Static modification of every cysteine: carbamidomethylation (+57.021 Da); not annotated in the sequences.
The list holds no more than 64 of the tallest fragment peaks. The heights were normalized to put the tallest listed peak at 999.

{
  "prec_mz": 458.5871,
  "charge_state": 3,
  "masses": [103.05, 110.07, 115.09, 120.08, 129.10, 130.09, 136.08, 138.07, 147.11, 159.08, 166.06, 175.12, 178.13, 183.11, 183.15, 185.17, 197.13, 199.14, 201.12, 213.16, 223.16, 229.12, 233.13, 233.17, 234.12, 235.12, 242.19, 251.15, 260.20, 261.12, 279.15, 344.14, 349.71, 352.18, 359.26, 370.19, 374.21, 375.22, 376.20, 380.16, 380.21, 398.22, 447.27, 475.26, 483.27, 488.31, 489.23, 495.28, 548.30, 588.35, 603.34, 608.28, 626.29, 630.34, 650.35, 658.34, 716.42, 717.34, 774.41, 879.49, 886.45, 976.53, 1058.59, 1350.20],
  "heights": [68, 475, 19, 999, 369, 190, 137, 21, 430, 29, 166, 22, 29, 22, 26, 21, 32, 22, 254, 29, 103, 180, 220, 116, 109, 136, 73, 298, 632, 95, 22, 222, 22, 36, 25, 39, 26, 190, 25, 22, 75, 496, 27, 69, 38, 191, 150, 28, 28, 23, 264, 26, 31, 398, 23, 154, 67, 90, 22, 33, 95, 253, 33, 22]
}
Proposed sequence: FIHPYLDIDLK
Conf.: very high, 99%
Not ruled out: none
Modifications: none
Elemental formula: C67H100N14O17
Cleavages seen: 8 of 10
Protein: Isocitrate dehydrogenase [NADP] (BJF96_g7104, A0A2J8E5U6)
Location: 88-98
Residues whose order the peaks leave open: F1-H3
Annotation: 110.07 is imm. H; 120.08 is imm. F; 129.10 is y1-H2O; 130.09 is y1-NH3; 136.08 is imm. Y; 147.11 is y1; 201.12 is int. LD-CO; 223.16 is int. IH-CO; 229.12 is int. LD; 233.13 is int. PY-CO; 233.17 is a2; 235.12 is int. HP; 242.19 is y2-H2O; 251.15 is int. IH; 260.20 is y2; 261.12 is int. PY; 344.14 is int. DID; 349.71 is y6-H2O++; 374.21 is int. PYL; 375.22 is y3; 380.21 is b3-H2O; 398.22 is b3; 488.31 is y4; 489.23 is int. PYLD; 495.28 is b4; 548.30 is y9-H2O++; 603.34 is y5; 630.34 is a5; 658.34 is b5; 716.42 is y6; 717.34 is int. PYLDID; 879.49 is y7; 886.45 is b7; 976.53 is y8

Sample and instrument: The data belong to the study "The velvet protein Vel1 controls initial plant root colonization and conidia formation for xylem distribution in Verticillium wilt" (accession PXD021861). This one is from Verticillium dahliae JR2. Experimental condition: strain: JR2; material: mycelium; medium: potato dextrose medium; time: 72 h growth; extract: GFP-Trap affinity pull-down. The sample was digested using trypsin. Acquired on Q Exactive HF. Where isotope peaks gave a fragment's charge, it was converted to its singly charged m/z.